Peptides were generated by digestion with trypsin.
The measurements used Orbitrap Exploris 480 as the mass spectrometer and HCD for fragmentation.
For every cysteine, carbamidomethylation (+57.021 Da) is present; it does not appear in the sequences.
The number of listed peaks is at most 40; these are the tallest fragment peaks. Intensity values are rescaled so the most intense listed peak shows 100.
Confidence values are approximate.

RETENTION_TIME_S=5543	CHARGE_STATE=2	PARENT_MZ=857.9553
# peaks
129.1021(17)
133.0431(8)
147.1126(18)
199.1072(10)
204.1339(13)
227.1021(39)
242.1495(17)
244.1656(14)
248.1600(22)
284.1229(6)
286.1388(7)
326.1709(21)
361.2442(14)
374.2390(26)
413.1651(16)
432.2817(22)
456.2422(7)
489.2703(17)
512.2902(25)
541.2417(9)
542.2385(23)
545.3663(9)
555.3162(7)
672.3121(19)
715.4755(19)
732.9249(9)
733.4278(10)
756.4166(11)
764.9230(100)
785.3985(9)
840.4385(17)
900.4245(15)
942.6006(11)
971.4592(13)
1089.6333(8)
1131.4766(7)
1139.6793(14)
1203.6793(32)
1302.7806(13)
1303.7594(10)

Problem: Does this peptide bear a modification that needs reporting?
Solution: Yes, the peptide is modified: oxidation on M7.

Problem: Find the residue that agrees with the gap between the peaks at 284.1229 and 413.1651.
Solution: Delta = 129.0422; match: glutamate (E) (residue mass 129.0426).

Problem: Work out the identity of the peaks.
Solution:
764.92: y_14^2+
227.10: internal PE
1203.68: y_11
248.16: y_2
432.28: y_4
326.17: internal PEV
715.48: y_7
147.11: y_1
129.10: y_1-H2O
413.17: b_4
361.24: y_3
1139.68: y_11-CH4SO
756.42: y_14-NH3^2+
942.60: y_9
199.11: internal PE-CO
733.43: y_14-CH4SO^2+ 13C
732.92: y_14-CH4SO^2+
545.37: y_5
1089.63: y_10
284.12: b_3

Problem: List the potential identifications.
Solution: DAPEVNM[Oxidation]NLGLIALTK
Posterior probability: 99%

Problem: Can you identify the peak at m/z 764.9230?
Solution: m/z 764.9230 is y_14^2+: the last 14 residues (PEVNMNLGLIALTK), charge 2+.

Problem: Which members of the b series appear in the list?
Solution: b3 and b4.

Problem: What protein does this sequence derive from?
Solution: Tetratricopeptide repeat protein (DWZ32_02800, A0AB37MDR2, Bacteroides intestinalis), residues 418 to 433 (shared; other genes: 2).

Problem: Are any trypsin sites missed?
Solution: Count: 0.